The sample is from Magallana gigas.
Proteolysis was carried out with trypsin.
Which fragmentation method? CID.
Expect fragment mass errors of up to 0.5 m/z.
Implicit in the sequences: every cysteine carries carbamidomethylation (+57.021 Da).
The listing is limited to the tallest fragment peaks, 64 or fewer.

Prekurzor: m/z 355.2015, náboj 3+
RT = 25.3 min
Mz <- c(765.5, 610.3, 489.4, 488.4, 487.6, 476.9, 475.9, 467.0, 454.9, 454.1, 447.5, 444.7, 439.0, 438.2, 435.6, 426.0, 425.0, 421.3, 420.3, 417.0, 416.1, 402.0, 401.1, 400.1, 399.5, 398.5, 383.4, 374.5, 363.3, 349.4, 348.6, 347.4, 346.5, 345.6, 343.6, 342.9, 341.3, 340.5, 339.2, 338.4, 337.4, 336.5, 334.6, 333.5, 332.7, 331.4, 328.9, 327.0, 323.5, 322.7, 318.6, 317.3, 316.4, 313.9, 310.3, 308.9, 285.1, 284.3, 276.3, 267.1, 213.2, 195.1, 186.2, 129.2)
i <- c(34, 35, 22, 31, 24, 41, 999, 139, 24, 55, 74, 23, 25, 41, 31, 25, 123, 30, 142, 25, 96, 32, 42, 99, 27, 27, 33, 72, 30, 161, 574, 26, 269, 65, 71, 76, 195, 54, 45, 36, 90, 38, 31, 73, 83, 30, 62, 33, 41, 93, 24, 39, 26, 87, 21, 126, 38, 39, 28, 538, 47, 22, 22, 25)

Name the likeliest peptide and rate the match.
1) IGKPTFGSTR: 0.99

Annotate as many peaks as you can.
{"475.9": "y9++", "420.3": "y4+", "467.0": "y9-H2O++", "322.7": "b6++", "313.9": "b6-H2O++", "765.5": "y7+", "421.3": "y4+ isotope", "363.3": "y3+", "276.3": "y2+"}

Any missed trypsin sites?
Zero missed sites.

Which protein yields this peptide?
Protocadherin Fat 4 (CGI_10011029, K1QB61), residues 5589 to 5598.

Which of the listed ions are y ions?
y2, y3, y4, y7 and y9.

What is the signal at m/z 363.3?
The peak at m/z 363.3 is y3+: the last 3 residues (STR), charge 1+.